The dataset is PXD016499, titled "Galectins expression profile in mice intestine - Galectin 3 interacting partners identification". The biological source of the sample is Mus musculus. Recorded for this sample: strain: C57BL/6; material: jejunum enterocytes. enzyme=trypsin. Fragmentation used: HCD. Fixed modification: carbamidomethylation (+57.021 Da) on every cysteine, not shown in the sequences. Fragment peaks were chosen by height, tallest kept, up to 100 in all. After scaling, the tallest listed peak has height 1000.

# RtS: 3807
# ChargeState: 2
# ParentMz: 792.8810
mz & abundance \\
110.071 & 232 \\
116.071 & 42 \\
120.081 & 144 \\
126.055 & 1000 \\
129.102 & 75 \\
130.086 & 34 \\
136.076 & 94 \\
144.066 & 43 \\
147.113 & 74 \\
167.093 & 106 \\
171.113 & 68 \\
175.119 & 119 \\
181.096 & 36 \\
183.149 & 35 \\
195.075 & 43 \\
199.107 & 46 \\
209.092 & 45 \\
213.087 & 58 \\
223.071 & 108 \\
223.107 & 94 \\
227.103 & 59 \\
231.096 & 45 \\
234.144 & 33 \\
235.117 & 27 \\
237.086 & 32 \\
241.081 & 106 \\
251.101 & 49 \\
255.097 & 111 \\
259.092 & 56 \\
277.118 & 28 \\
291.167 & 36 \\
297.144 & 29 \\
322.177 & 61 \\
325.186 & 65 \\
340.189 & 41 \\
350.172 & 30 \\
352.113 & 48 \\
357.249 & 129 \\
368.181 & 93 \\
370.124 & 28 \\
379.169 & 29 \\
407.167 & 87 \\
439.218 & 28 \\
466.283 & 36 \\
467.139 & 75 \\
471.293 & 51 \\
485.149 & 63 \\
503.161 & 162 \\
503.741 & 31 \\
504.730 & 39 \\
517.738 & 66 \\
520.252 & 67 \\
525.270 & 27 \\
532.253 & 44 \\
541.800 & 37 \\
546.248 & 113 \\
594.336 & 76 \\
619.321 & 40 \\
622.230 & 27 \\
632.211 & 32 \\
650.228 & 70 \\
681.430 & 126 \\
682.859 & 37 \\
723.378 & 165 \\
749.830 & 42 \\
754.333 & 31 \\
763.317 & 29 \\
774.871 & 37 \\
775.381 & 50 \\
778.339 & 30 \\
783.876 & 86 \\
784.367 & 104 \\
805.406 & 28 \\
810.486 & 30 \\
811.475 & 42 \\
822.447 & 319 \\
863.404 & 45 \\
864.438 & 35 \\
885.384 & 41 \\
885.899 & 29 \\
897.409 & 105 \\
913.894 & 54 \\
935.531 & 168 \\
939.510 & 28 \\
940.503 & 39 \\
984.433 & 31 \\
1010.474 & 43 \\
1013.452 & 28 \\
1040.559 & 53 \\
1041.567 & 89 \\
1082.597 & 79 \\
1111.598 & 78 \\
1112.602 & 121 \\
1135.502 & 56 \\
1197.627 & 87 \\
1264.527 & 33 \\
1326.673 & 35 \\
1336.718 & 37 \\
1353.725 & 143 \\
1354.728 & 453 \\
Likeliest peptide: VAFEQFASENEVSK, fairly high
Chemical formula: C70H105N17O25 | Error: +0.4 ppm | Organism: Mus musculus | Observed mass: 1583.747 Da | Stretches of unproven order: V1-A2, F3-Q5, A7-V12
Marked peaks: 120.081 immonium F, 129.102 y(1)-H2O, 130.086 y(1)-NH3, 147.113 y(1), 171.113 b(2), 234.144 y(2), 775.381 b(7)-H2O, 783.876 precursor-H2O^2+, 784.367 precursor-NH3^2+, 863.404 y(8), 1010.474 y(9)